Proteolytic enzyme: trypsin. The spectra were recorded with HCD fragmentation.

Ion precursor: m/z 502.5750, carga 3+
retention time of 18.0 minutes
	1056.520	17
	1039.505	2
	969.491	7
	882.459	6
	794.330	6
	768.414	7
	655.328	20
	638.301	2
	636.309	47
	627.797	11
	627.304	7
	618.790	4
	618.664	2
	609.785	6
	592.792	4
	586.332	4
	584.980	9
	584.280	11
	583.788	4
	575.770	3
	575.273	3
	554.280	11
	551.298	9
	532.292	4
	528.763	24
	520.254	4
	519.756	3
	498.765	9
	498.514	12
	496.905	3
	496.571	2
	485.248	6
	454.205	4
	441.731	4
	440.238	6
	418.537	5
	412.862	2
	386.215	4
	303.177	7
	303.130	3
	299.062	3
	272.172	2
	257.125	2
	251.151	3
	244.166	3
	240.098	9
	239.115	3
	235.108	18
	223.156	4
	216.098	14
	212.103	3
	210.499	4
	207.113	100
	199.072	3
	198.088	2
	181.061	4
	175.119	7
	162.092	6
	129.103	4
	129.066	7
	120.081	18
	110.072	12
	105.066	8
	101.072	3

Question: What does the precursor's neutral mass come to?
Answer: Using (m/z − 1.00728) × 3, the mass is 1504.703 Da.

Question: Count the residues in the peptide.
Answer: A total of 13 residues.

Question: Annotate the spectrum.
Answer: y1 at 175.119; y2 at 303.177; y3 at 440.238; y4 at 554.280; y5 at 655.328; y6 at 768.414; y7 at 882.459; y7++ at 441.731; y8 at 969.491; y8++ at 485.248; y9 at 1056.520; y9++ at 528.763; y10++ at 592.792; y11++ at 636.309; b2 at 235.108; y5-NH3 at 638.301; y9-H2O++ at 519.756; y9-NH3++ at 520.254; y10-H2O++ at 583.788; y10-NH3++ at 584.280; y11-H2O++ at 627.304; y11-NH3++ at 627.797; a2 at 207.113; precursor-H2O+++ at 496.571; SQ-H2O internal at 198.088; SQ internal at 216.098; SQS internal at 303.130; immonium Q at 101.072; immonium H at 110.072; immonium F at 120.081; precursor-H2O+++ isotope at 496.905

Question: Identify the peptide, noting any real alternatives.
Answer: SFSQSSNLTNHQR 99%

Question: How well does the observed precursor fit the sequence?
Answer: +0.9 ppm, based on a calculated m/z of 502.5746.

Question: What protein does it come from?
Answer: Zinc finger protein 256 (ZNF256, Q9Y2P7), residues 583 to 595.

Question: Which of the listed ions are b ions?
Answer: b2.

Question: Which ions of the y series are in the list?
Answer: y1, y2, y3, y4, y5, y6, y7, y8, y9, y10 and y11.